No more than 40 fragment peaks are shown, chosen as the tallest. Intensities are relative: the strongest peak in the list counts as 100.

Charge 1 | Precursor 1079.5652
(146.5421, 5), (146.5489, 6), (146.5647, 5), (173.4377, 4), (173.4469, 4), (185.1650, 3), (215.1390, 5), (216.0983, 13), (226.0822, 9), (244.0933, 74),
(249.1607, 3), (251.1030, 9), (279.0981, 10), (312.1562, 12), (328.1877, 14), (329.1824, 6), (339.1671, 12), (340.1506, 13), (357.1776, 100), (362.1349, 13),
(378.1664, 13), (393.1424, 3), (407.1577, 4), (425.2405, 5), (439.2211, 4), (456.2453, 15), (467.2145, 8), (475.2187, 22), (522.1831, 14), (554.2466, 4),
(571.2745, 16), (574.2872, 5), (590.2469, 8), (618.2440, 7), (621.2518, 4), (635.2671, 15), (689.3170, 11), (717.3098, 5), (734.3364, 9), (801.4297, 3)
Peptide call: NELVDYITI
Match confidence: near certain
Calculated mass: 1078.5546 Da
From protein: Serine/threonine-protein phosphatase 2A 56 kDa regulatory subunit epsilon isoform (PPP2R5E, Q16537)
Position in protein: 94-102
Residues the ladder does not order: N1-E2, I7-I9
Assignments:
* 215.1390 = y2-18
* 216.0983 = a2
* 244.0933 = b2
* 251.1030 = internal DY-28
* 279.0981 = internal DY
* 328.1877 = internal LVD
* 329.1824 = a3
* 357.1776 = b3
* 378.1664 = internal VDY
* 439.2211 = b4-17
* 456.2453 = b4
* 554.2466 = b5-17
* 571.2745 = b5
* 717.3098 = b6-17
* 734.3364 = b6

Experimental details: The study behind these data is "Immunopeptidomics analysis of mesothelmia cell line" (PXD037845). Taxon: Homo sapiens. Proteolytic digestion was not part of the sample preparation. Instrument for these spectra: Orbitrap Fusion.